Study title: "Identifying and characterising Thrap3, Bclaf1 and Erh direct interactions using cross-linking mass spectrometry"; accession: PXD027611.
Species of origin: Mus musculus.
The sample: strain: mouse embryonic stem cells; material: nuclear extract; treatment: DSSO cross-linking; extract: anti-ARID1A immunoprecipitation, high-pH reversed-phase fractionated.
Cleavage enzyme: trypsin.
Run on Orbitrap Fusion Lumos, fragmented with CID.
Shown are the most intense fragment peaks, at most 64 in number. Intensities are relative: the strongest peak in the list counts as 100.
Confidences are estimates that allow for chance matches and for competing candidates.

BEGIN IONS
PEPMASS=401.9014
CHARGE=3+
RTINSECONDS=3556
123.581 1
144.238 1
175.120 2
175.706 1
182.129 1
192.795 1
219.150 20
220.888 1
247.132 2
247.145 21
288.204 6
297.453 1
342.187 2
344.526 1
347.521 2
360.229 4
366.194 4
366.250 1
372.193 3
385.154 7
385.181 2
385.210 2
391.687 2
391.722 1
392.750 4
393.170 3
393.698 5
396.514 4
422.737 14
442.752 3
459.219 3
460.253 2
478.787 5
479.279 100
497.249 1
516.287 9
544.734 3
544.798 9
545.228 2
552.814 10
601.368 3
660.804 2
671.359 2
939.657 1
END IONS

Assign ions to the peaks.
- y_1 +R, 175.120
- y_2 +I, 288.204
- y_4 +GN(deam), 460.253
- y_6^2+ +DR, 366.194
- y_7^2+ +L, 422.737
- y_8^2+ +L, 479.279
- y_9^2+ +F, 552.814
- b_2 +VF, 247.145
- b_3 +L, 360.229
- a_2, 219.150

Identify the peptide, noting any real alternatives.
VFLLDRGN(deam)IR
Confidence in the match: 95%

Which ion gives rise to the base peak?
Assignment for m/z 479.279: y_8^2+, i.e. the last 8 residues (LLDRGNIR), charge 2+.

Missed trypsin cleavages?
1 altogether: after R6.